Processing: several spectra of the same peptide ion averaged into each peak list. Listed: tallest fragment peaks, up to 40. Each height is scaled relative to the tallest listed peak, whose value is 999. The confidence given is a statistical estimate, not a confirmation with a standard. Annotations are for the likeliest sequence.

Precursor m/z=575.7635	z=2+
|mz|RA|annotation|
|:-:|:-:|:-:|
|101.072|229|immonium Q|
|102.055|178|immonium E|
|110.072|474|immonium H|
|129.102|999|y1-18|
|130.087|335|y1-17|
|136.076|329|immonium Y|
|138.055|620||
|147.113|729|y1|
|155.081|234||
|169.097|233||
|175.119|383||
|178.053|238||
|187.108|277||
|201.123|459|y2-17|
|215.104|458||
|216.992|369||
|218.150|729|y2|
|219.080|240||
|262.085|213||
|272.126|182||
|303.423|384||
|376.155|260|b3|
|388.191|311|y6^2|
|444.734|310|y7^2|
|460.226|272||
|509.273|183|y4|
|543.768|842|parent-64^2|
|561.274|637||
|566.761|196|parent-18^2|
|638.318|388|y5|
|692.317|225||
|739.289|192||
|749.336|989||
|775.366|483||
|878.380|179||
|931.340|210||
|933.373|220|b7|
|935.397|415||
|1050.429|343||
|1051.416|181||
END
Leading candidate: M[Oxidation]N[Deamidated]LHEYQAK
Certainty: secure
Modified residues: oxidation on M1 and deamidation on N2; Molecular formula: C49H75N13O17S; Matched intensity: 47%; Order not fixed by the main ion series: M1-N2, Y6-Q7

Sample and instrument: This one is from Escherichia coli. The peptide ions were fragmented by HCD.